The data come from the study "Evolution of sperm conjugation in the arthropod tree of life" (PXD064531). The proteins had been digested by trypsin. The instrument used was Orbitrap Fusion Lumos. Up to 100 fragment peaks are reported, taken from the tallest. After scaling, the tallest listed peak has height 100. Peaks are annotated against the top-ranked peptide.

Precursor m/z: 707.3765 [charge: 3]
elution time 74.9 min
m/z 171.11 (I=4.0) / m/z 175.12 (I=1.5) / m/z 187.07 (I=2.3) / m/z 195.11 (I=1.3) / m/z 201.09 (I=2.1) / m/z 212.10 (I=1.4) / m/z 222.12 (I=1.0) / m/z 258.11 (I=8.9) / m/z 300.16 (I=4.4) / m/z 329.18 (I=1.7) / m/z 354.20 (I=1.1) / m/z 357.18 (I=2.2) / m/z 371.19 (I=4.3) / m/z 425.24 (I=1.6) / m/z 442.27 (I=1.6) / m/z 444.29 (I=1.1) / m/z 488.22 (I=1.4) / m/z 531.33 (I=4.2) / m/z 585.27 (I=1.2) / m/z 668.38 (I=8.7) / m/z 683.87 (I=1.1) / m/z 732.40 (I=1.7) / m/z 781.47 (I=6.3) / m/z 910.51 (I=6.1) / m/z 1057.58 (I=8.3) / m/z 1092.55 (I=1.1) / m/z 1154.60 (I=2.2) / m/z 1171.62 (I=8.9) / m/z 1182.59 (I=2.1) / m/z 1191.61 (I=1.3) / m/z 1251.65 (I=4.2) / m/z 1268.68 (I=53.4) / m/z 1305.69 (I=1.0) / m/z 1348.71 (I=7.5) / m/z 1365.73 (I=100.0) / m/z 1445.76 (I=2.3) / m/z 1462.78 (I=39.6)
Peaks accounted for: y1 +R at 175.12, y4 +GLV at 444.29, y5 +S at 531.33, y6 +H at 668.38, y7 +I at 781.47, y8 +E at 910.51, y9 +F at 1057.58, y10 +N at 1171.62, y11 +P at 1268.68, y12 +P at 1365.73, y13 +P at 1462.78, b2 +IG at 171.11, b3 +E at 300.16, b4 +A at 371.19, y10-NH3 at 1154.60, y11-NH3 at 1251.65, y12-NH3 at 1348.71, y13-NH3 at 1445.76, int GE at 187.07, int PP at 195.11, int EA at 201.09, int PN at 212.10, int GEA at 258.11, int GEAV at 357.18, int PNFE at 488.22, int PPNFE at 585.27
Peptide: IGEAVSTPPPNFEIHSGLVR
Chance of being right: 99%
Other possibilities: none close
PTMs: none; Chemical formula: C95H150N26O29; Calculated mass: 2119.1062 Da; Mass error: +0.7 ppm; Bonds covered: 14 of 19; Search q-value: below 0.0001